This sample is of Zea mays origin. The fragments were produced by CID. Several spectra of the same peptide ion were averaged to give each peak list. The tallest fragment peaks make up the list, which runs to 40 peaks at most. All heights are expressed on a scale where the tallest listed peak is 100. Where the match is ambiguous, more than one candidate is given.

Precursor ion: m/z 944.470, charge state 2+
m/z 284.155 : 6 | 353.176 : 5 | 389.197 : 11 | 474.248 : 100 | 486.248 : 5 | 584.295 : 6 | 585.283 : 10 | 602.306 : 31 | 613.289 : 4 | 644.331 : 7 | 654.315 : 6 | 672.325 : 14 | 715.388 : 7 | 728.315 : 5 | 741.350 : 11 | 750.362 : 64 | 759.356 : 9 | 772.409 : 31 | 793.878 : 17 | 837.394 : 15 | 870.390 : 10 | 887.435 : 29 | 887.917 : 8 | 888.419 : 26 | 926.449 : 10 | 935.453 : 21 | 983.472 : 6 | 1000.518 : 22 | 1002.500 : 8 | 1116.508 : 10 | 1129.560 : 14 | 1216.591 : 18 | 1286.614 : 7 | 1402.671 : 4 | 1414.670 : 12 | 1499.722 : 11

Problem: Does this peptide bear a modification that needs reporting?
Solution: None.

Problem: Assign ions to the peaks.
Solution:
y4+: 474.25
y5+ +Q: 602.31
y6+ +L: 715.39
y7+ +G: 772.41
y8+ +D: 887.44
y9+ +L: 1000.52
y10+ +E: 1129.56
y11+ +S: 1216.59
y12+ +W: 1402.67
y13+ +P: 1499.72
y13++: 750.36
y14++ +S: 793.88
y15++ +S: 837.39
y16++ +T: 887.92
b4+: 389.20
b5+ +P: 486.25
b6+ +W: 672.33
b7+ +S: 759.36
b10+ +ELD: 1116.51
b12+ +GL: 1286.61
b13+ +Q: 1414.67
y5-H2O+: 584.30
y5-NH3+: 585.28
b3-H2O+: 284.16
b6-H2O+: 654.32
b7-H2O+: 741.35
b8-H2O+: 870.39
b9-H2O+: 983.47
a6+: 644.33
prec-H2O++: 935.45
internal-PWSEL: 613.29
internal-PWSELD: 728.32

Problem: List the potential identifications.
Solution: LTSSPWSELDGLQPETK (confidence 99%)

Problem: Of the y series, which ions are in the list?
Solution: y4, y5, y6, y7, y8, y9, y10, y11, y12, y13, y14, y15 and y16.

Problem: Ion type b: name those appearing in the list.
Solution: b4, b5, b6, b7, b10, b12 and b13.

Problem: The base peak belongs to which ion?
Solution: The m/z 474.248 peak is y4+, meaning the last 4 residues (PETK), charge 1+.

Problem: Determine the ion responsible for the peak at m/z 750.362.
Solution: m/z 750.362 corresponds to y13++, i.e. the last 13 residues (PWSELDGLQPETK), charge 2+.